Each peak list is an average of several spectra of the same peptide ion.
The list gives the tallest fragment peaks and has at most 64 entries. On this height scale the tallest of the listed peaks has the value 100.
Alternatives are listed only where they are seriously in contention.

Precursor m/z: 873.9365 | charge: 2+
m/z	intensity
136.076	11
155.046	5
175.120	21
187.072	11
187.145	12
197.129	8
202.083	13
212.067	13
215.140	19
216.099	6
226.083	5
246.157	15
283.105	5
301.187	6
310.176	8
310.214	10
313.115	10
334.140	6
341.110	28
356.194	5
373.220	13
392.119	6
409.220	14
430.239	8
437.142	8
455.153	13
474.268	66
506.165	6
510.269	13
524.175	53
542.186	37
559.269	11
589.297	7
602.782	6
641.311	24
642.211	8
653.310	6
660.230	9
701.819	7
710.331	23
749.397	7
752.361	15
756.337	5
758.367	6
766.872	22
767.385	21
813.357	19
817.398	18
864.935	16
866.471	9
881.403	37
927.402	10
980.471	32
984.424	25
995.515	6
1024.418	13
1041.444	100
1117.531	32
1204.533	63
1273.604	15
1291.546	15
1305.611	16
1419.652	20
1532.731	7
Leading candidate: ITINTSHVEYDTPTR
Confidence: 0.99
PTMs: none
Molecular formula: C75H119N21O27
Monoisotopic mass: 1745.8584 Da
Bonds covered: 13 of 14
Order not fixed by the main ion series: P13-T14
Interpreted peaks: Imm-Y = 136.08 | y1 = 175.12 | a2 = 187.15 | b2-H2O = 197.13 | b2 = 215.14 | int(NT) = 216.10 | b3-H2O = 310.21 | y3-NH3 = 356.19 | y3 = 373.22 | y4 = 474.27 | y9 2+ = 559.27 | y5 = 589.30 | y10 2+ = 602.78 | y11 2+ = 653.31 | y12-NH3 2+ = 701.82 | y12 2+ = 710.33 | b7-H2O = 749.40 | y6 = 752.36 | y13 2+ = 766.87 | y13 2+ M+1 = 767.39 | y14 2+ = 817.40 | precursor-H2O 2+ = 864.94 | b8 = 866.47 | y7 = 881.40 | y8 = 980.47 | b9 = 995.52 | y9 = 1117.53 | b11 = 1273.60 | y11 = 1305.61 | y12 = 1419.65 | y13 = 1532.73

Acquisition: Sample species: Escherichia coli. Frag. method: HCD.